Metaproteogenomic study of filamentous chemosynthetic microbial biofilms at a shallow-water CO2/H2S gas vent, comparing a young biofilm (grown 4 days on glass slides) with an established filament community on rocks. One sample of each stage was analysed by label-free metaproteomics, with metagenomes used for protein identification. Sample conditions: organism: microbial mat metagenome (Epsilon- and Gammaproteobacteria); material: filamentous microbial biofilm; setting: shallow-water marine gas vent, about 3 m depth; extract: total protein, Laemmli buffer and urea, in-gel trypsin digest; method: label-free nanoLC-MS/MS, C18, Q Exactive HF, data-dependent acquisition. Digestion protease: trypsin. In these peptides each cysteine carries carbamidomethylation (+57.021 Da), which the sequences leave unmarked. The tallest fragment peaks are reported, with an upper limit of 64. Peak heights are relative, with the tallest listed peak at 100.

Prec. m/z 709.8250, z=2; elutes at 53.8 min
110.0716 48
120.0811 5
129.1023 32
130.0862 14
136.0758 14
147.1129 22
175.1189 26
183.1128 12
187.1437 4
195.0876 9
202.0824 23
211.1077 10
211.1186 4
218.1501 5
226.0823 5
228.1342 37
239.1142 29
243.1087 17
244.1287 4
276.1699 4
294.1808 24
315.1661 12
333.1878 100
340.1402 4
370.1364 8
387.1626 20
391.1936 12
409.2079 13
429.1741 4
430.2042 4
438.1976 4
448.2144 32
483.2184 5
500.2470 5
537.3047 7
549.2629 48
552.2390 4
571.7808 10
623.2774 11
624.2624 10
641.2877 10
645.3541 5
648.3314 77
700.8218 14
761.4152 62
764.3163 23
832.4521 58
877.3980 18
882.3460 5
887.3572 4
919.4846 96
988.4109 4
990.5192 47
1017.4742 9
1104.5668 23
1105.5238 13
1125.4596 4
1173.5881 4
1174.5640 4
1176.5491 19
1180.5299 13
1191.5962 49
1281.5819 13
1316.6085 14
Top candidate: HTYAYMDKDFK
Match probability: 99%
Other possibilities: none found
PTMs: none; Error: +1.3 ppm
Marked peaks: 110.0716 = imm(H), 129.1023 = y(1)-H2O, 239.1142 = b(2), 294.1808 = y(2), 147.1129 = y(1), 136.0758 = imm(Y), 130.0862 = y(1)-NH3, 700.8218 = p-H2O++, 1281.5819 = y(10), 409.2079 = y(3), 1180.5299 = y(9), 391.1936 = y(3)-H2O, 1017.4742 = y(8), 537.3047 = y(4), 882.3460 = b(7), 120.0811 = imm(F), 1125.4596 = b(9), 211.1186 = a(2), 276.1699 = y(2)-H2O